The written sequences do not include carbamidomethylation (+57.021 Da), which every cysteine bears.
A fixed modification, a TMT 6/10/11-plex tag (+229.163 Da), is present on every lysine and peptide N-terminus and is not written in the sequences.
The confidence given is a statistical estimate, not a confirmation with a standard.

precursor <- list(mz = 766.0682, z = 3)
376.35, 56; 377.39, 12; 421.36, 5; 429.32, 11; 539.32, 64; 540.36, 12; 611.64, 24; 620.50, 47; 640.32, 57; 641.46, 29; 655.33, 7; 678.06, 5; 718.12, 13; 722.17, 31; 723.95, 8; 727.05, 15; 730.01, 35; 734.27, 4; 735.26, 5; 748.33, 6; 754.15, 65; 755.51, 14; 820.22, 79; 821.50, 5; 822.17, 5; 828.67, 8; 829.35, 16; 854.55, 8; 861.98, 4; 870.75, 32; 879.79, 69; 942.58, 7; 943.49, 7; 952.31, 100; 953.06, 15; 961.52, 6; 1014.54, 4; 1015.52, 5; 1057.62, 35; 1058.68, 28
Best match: AQPEVSTDPQCTLTYK
Certainty: very strong
Other contenders: none in contention
Calculated monoisotopic mass: 2295.1822 Da | Error: +0.2 ppm | Explained intensity: 67% | Bond coverage: 9 of 15 | Source protein: valine--tRNA ligase (PAPYR_5117, A0ABQ8UM49) | Residues: 1277-1292 | Protein's organism: Paratrimastix pyriformis | Measured neutral mass: 2295.183 Da | Residues whose order the peaks leave open: A1-Q2, P3-E4, V5-T7, P9-Q10, T12-L13
Annotation:
376.35: y1
377.39: y1 isotope
429.32: b2
539.32: y2
540.36: y2 isotope
611.64: y8-H2O^2
620.50: y8^2
640.32: y3
641.46: y3 isotope
655.33: b4
678.06: y9^2
722.17: b11^2
820.22: b13-H2O^2
821.50: y12^2
829.35: b13^2
854.55: y5
870.75: b14-H2O^2
879.79: b14^2
942.58: b7
1014.54: y6
1057.62: b8
1058.68: b8 isotope

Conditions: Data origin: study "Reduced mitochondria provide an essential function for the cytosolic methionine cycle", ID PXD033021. Biological source: Paratrimastix pyriformis. The sample: material: cells; tmt channels: differential centrifugation subcellular fractions (LOPIT). Protease: trypsin. The measurements used Orbitrap Fusion as the mass spectrometer and CID for fragmentation. Expect fragment mass errors of up to 0.5 m/z.